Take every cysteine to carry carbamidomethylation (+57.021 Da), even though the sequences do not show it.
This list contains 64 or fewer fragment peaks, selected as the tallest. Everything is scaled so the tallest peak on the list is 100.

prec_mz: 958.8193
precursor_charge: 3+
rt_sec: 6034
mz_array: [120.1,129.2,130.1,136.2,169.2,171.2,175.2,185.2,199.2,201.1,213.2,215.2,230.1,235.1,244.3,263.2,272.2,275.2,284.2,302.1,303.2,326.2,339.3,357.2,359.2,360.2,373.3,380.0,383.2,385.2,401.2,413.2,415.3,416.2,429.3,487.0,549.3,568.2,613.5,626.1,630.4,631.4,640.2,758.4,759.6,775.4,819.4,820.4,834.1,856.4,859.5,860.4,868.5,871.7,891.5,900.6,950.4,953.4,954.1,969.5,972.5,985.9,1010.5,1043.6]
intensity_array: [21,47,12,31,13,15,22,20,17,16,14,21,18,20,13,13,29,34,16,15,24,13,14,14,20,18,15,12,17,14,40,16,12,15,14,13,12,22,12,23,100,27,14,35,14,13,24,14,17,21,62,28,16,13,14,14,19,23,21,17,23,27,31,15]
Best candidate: no peptide assigned

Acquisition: enzyme=trypsin. Measured on Orbitrap Fusion Lumos. Fragment m/z values are accurate only to about 0.5.